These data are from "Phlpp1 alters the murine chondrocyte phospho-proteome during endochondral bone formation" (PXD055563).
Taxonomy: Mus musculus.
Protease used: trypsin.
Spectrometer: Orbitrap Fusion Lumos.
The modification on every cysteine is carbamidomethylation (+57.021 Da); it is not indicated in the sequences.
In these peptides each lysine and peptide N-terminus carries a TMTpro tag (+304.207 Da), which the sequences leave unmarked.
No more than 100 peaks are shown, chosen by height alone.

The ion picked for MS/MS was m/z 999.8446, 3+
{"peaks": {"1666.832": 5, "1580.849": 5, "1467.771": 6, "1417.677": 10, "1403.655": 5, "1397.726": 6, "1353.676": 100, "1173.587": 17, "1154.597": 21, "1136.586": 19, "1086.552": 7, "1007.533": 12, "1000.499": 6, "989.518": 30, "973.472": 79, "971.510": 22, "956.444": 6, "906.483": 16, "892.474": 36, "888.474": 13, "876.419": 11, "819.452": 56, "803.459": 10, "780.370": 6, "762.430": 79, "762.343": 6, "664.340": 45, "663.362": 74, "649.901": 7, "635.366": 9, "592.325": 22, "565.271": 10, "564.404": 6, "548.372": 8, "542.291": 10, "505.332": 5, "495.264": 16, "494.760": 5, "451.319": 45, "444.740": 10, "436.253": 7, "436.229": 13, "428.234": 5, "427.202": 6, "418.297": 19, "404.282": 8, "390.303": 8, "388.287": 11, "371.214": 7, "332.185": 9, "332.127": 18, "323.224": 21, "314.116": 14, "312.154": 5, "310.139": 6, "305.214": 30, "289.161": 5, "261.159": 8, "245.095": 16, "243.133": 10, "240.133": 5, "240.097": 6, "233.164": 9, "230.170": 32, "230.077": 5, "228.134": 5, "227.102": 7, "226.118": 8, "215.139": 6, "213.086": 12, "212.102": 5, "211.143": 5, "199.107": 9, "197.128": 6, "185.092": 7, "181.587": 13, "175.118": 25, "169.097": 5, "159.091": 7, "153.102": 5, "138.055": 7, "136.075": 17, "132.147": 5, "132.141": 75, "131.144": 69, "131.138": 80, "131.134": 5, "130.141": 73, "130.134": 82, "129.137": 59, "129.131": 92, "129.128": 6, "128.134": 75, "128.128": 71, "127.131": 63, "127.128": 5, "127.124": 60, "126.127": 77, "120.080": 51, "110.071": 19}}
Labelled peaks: 175.118 y(1) +R; 289.161 y(2) +N; 436.229 y(3) +F; 565.271 y(4) +E; 664.340 y(5) +V; 876.419 y(7) +PD; 973.472 y(8) +P; 1086.552 y(9) +L; 1173.587 y(10) +S; 1417.677 y(12) +PM[Oxidation]; 592.325 b(3) +GTE; 663.362 b(4) +A; 762.430 b(5) +V; 819.452 b(6) +G; 906.483 b(7) +S; 1007.533 b(8) +T; 1154.597 b(9) +F; 1467.771 b(12) +LEA; 1580.849 b(13) +I; 762.343 y(6)-NH3; 956.444 y(8)-NH3; 1353.676 y(12)-CH4SO; 1666.832 y(15)-CH4SO; 888.474 b(7)-H2O; 989.518 b(8)-H2O; 1136.586 b(9)-H2O; 635.366 a(4); 185.092 int(PD-CO); 211.143 int(IP); 213.086 int(PD); 215.139 int(LE-CO); 228.134 int(AVG); 233.164 int(FL-CO); 243.133 int(LE); 245.095 int(PM[Oxidation]); 261.159 int(FL); 310.139 int(PPD); 312.154 int(PDV); 314.116 int(PM[Oxidation]S-H2O); 332.127 int(PM[Oxidation]S); 120.080 immonium F; 305.214 whole tag; 126.127 reporter ion; 127.124 reporter ion; 127.128 reporter ion; 127.131 reporter ion; 128.128 reporter ion; 128.134 reporter ion; 129.128 reporter ion; 129.131 reporter ion; 129.137 reporter ion; 130.134 reporter ion; 130.141 reporter ion; 131.134 reporter ion; 131.138 reporter ion; 131.144 reporter ion; 132.141 reporter ion; 132.147 reporter ion
Assignment: GTEAVGSTFLEAIPM[Oxidation]SLPPDVEFNR, probability 0.80; alternatively GTEAVGSTFLEAIP[Oxidation]MSLPPDVEFNR, probability 0.20
Measured neutral mass: 2996.512 Da